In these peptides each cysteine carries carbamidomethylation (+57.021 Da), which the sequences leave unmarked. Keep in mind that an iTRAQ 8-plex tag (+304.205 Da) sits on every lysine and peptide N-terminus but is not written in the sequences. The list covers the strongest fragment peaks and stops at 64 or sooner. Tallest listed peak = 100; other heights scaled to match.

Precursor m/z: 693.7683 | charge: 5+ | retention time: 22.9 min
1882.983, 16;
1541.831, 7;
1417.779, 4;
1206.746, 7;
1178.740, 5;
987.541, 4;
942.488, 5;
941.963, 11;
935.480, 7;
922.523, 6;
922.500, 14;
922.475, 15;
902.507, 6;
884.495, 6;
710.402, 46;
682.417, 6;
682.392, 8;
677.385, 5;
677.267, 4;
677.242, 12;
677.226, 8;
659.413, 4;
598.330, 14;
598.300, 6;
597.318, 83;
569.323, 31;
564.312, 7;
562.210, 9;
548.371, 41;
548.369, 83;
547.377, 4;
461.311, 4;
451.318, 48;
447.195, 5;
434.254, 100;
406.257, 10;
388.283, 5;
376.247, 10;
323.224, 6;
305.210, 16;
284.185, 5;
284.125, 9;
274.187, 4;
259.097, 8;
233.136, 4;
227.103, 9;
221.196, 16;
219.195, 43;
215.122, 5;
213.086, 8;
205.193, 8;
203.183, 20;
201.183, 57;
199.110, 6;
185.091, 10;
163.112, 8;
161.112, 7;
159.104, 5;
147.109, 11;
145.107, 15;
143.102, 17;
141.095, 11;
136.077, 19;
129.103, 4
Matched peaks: 136.077 Imm-Y; 185.091 internal PD-CO; 213.086 internal PD; 227.103 internal PE; 284.125 internal PEG; 305.210 whole tag; 406.257 a(1); 434.254 b(1); 451.318 y(1); 548.371 y(2); 562.210 internal PEGYD; 569.323 a(2); 597.318 b(2); 677.242 internal PEGYDD; 710.402 b(3); 922.475 b(5); 935.480 b(16)+++
Candidates:
* EYIPDPEDKKPEGYDDIPK	highly likely
PTMs: only the fixed ones
Chemical formula: C129[13C]28H246N34[15N]4O48
Calculated mass: 3463.8797 Da
Matched intensity: 47%
Order not fixed by the main ion series: P4-D5, P6-D16

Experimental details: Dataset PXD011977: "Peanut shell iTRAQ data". The biological source of the sample is Arachis hypogaea. The protease here was trypsin. Source instrument: TripleTOF 5600.